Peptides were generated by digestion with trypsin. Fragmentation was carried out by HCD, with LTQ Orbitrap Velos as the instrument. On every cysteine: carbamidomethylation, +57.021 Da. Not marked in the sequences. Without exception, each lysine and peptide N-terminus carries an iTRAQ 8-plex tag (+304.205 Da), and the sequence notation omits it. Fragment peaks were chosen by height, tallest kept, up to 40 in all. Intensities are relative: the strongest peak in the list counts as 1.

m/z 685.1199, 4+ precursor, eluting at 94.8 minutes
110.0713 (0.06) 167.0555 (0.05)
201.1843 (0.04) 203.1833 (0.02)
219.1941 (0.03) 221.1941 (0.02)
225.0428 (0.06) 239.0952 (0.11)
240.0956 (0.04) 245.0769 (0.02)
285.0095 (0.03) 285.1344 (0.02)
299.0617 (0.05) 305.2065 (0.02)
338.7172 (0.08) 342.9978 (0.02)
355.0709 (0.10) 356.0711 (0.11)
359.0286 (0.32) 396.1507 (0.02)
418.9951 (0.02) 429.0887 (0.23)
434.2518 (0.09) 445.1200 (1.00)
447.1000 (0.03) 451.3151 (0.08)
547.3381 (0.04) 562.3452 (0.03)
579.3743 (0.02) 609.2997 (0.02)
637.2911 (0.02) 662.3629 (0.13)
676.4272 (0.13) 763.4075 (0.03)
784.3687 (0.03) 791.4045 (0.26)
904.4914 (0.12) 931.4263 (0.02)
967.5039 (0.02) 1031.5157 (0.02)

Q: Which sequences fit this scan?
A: ELDELVGAIEEHFFQPQK
Chance of being right: 99%

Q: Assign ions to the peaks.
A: 791.4045 b4, 676.4272 y3, 662.3629 b3, 904.4914 b5, 434.2518 b1, 451.3151 y1, 338.7172 y3++, 110.0713 imm H, 547.3381 b2, 763.4075 a4, 562.3452 y2-NH3, 1031.5157 b15++, 396.1507 int(EEH), 305.2065 whole tag, 967.5039 b14++, 579.3743 y2